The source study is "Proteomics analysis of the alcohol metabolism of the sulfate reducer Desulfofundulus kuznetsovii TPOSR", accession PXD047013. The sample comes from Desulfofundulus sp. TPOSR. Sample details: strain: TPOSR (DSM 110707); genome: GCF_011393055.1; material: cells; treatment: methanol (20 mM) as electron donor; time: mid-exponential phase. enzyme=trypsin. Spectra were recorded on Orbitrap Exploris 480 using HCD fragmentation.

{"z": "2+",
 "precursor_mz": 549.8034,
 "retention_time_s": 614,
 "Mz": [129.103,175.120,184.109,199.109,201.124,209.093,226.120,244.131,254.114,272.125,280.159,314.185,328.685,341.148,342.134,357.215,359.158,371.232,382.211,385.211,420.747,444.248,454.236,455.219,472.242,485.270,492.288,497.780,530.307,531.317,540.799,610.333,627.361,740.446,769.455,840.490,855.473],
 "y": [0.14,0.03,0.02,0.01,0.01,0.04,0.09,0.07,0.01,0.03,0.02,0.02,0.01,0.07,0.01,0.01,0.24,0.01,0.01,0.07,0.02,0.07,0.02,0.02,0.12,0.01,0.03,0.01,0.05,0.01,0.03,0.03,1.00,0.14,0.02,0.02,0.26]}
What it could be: {"DKDIPGQVAR": "99%"}
Formula: C46H79N15O16
Matched intensity: 83%
Residues the ladder does not order: G6-A9
Fragment annotation: y1 = 175.120, b2-H2O = 226.120, b2 = 244.131, y6^2 = 314.185, b3-H2O = 341.148, b3-NH3 = 342.134, internal KDI = 357.215, b3 = 359.158, internal PGQV = 382.211, a4 = 444.248, b4-H2O = 454.236, b4-NH3 = 455.219, b4 = 472.242, y9^2 = 492.288, y5 = 530.307, parent-H2O^2 = 540.799, y6-NH3 = 610.333, y6 = 627.361, y7 = 740.446, y8 = 855.473